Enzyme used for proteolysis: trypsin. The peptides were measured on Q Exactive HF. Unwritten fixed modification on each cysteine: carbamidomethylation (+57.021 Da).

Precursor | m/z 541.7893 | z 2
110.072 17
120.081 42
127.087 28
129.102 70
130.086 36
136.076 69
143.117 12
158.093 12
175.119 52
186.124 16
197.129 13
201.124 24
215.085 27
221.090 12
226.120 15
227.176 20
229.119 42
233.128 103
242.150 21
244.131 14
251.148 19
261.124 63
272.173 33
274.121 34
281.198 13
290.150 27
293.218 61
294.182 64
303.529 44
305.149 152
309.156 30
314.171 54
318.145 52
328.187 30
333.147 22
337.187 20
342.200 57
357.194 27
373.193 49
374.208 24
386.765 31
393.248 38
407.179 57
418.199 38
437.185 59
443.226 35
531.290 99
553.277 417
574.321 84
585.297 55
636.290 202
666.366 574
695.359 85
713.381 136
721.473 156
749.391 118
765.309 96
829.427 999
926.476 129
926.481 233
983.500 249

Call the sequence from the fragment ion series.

Precursor m/z = 541.7893, charge = 2+, neutral mass = 1081.564 Da.

y-ion series, C-terminus onward, starting at 19.018 (water plus a proton):
y2 294.182: +275.164 = a gap that could be F + K
y3 393.248: +99.066 = V
y4 553.277: +160.029 = C(+57.02)
y5 666.366: +113.089 = L/I
y6 829.427: +163.061 = Y
y7 926.481: +97.054 = P
y8 983.500: +57.019 = G
From the last y ion to the whole peptide (MH+): 99.07 = V

These steps get as far as VGPYLCV[275.164 Da], leaving the gaps open. Each L may be isoleucine.

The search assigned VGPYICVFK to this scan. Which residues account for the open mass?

The gap of 275.164 is FK, calculated 275.163.
Calculated mass 1081.563 Da; observed 1081.564 Da.

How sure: 99%
Fragment annotation:
imm. F 120.081
a(2) 129.102
y(1)-NH3 130.086
imm. Y 136.076
internal PY-CO 233.128
internal PY 261.124
internal IC 274.121
y(2) 294.182
internal GPY 318.145
internal ICV 373.193
internal PYI 374.208
y(3) 393.248
internal YIC 437.185
y(4) 553.277
y(5) 666.366
y(6) 829.427
y(7) 926.481
y(8) 983.500